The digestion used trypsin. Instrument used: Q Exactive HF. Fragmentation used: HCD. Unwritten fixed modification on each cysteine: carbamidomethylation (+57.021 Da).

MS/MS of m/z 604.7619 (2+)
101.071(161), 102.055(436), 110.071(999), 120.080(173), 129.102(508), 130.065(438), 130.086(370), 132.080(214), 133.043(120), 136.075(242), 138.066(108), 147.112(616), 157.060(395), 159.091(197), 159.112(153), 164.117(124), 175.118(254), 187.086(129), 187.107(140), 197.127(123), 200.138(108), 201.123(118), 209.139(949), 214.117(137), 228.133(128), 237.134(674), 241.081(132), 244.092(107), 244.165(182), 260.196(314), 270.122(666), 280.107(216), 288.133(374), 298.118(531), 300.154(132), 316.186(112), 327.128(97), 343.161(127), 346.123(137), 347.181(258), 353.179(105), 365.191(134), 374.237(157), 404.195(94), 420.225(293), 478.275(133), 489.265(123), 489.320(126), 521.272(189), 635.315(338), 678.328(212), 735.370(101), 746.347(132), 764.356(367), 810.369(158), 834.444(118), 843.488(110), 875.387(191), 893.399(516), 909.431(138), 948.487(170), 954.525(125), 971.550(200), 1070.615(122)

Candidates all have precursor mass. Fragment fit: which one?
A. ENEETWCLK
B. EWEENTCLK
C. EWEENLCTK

B
Matched b and y ions: 4 for A, 7 for B and 5 for C.

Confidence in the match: 99%
Assigned peaks: a1 at 102.055, y1-H2O at 129.102, y1-NH3 at 130.086, Imm-C(cam) at 133.043, y1 at 147.112, Imm-W at 159.091, y2 at 260.196, a2 at 288.133, b2-H2O at 298.118, y3 at 420.225, y4 at 521.272, y5 at 635.315, y6-H2O at 746.347, y6 at 764.356, y7-H2O at 875.387, y7 at 893.399